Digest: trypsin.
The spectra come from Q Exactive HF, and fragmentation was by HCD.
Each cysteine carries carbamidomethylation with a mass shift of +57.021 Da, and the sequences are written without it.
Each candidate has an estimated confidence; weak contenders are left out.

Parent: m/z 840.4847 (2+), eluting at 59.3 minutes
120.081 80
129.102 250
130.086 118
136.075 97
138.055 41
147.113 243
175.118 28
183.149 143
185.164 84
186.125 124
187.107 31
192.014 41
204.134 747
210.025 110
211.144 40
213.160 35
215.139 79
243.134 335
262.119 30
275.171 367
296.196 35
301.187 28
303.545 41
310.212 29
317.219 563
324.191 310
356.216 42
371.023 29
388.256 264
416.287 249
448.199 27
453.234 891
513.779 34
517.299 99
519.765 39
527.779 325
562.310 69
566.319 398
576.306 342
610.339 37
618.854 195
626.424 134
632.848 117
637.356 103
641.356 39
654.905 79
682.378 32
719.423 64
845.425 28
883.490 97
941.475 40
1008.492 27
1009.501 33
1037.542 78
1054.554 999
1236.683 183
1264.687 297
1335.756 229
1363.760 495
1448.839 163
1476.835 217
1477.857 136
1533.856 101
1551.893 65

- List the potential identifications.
  1) IEEIRLEGNPIVLGK | 0.99

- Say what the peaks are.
  1054.554 b(9) | 204.134 y(2) | 317.219 y(3) | 1363.760 b(12) | 576.306 b(10)^2+ | 243.134 b(2) | 527.779 b(9)^2+ | 1264.687 b(11) | 129.102 y(1)-18 | 416.287 y(4) | 147.113 y(1) | 1335.756 a(12) | 1476.835 b(13) | 1448.839 a(13) | 183.149 int(PI-28) | 626.424 y(6) | 186.125 y(2)-18 | 130.086 y(1)-17 | 632.848 b(11)^2+ | 1533.856 b(14) | 883.490 b(7) | 185.164 int(IV-28) | 215.139 a(2) | 654.905 y(12)^2+ | 719.423 y(13)^2+ | 211.144 int(PI) | 641.356 b(5) | 213.160 int(IV) | 682.378 b(12)^2+ | 187.107 y(2)-17 | 310.212 int(PIV)